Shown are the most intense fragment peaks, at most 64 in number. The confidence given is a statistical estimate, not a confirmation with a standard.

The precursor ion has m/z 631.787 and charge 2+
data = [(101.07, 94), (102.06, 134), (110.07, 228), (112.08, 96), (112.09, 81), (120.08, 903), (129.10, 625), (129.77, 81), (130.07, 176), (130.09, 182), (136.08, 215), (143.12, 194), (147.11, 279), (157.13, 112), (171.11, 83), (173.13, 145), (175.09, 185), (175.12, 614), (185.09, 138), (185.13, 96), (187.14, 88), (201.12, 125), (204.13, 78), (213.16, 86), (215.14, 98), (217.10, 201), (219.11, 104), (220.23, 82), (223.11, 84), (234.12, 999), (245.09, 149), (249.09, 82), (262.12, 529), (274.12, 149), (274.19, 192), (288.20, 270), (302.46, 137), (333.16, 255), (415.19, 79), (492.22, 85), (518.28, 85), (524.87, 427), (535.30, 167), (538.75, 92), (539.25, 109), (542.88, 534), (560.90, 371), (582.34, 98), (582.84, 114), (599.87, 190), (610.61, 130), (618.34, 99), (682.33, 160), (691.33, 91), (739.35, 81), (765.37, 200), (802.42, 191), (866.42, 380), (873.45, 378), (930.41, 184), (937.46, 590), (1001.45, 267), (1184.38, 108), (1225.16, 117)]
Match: NFATM[Oxidation]M[Oxidation]NFVR
Confidence: very strong, 99%
Chemical formula: C54H83N15O16S2; Intensity explained: 43%; Bonds covered: 7 of 9; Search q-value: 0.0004; Source protein: Integrin alpha-X (ITGAX, P20702); Species: Homo sapiens; Precursor neutral mass: 1261.559 Da
Assigned peaks:
112.09	immonium R-17
120.08	immonium F
175.12	y1
234.12	a2
245.09	b2-17
262.12	b2
274.19	y2
333.16	b3
415.19	y6^2+
492.22	y8-18^2+
535.30	y4
618.34	y5-64
682.33	y5
765.37	y6-64
866.42	y7-64
930.41	y7
937.46	y8-64
1001.45	y8

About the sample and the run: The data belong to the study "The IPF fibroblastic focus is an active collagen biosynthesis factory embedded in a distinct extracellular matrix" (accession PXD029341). Species sampled: Homo sapiens. For digestion, trypsin was used. Mass spectrometer: Q Exactive HF. Fragmentation method: HCD.